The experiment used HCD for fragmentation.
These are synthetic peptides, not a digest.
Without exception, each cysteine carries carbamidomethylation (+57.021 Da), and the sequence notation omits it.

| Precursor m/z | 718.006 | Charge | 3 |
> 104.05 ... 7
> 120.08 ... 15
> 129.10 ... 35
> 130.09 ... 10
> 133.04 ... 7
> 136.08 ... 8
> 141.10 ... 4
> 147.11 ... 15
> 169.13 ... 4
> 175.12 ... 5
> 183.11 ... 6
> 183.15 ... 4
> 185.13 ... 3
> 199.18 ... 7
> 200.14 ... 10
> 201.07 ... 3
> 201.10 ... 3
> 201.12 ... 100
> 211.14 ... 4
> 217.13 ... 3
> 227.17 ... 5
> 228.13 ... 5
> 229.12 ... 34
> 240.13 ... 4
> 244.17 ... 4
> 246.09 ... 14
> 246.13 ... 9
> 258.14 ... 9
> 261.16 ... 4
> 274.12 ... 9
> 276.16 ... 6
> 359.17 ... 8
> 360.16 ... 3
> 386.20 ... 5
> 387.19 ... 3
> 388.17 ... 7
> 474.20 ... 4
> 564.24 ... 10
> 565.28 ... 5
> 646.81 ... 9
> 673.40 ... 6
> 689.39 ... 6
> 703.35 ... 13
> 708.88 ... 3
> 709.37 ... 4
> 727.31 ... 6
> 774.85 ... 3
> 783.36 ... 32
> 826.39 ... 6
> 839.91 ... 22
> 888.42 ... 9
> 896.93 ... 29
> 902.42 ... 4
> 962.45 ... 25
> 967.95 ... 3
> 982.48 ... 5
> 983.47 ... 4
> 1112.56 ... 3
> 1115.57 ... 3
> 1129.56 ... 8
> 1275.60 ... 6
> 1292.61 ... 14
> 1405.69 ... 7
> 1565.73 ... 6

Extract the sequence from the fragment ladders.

Neutral mass 2150.996 Da (precursor m/z 718.006, 3+).

Here is the y series, read from the C-terminus and starting from water plus a proton (19.018):
y1 147.11: +128.09 = K
y2 276.16: +129.05 = E
y4 564.24: +288.08 = maybe C(+57.02) + Q; order not shown
y5 727.31: +163.07 = Y
y6 826.39: +99.08 = V
y7 982.48: +156.09 = R
y8 1129.56: +147.08 = F
y9 1292.61: +163.05 = Y
y10 1405.69: +113.08 = L/I
y11 1565.73: +160.04 = C(+57.02)
Gap between the last y ion and the whole peptide (MH+): 586.27 = an unread stretch

b series, N-terminal end first, starting from the mass of a proton (1.007):
b2 229.12: +228.11 = maybe D + L/I, or E + V, or M + P; order not shown
b3 360.16: +131.04 = M
b4 474.20: +114.04 = N

From b 474.20, y 1565.73 and the neutral mass: 113.08 = L/I

The steps fix (228.11 Da)MNLCLYFRVY(288.08 Da)EK, where a mass stands for residues that they leave open. Read L as L or I.

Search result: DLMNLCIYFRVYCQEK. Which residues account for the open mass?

DL accounts for the 228.11 gap (calc. 228.111).
C(+57.02)Q accounts for the 288.08 gap (calc. 288.089).
Total: 2150.995 Da calculated, 2150.996 Da from the precursor.

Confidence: 99%
Interpreted peaks:
147.11 → y1 +K
276.16 → y2 +E
564.24 → y4 +CQ
727.31 → y5 +Y
826.39 → y6 +V
982.48 → y7 +R
1129.56 → y8 +F
565.28 → y8++
1292.61 → y9 +Y
646.81 → y9++
1405.69 → y10 +I
703.35 → y10++
1565.73 → y11 +C
783.36 → y11++
839.91 → y12++ +L
896.93 → y13++ +N
962.45 → y14++ +M
229.12 → b2 +DL
360.16 → b3 +M
474.20 → b4 +N
129.10 → y1-H2O
130.09 → y1-NH3
258.14 → y2-H2O
386.20 → y3-H2O
387.19 → y3-NH3
1275.60 → y9-NH3
774.85 → y11-NH3++
888.42 → y13-NH3++
201.12 → a2
200.14 → int(NL-CO)
228.13 → int(NL)
246.09 → int(MN)
246.13 → int(LC-CO)
274.12 → int(LC)
359.17 → int(LMN)
388.17 → int(NLC)
104.05 → imm M
120.08 → imm F
133.04 → imm C(cam)
136.08 → imm Y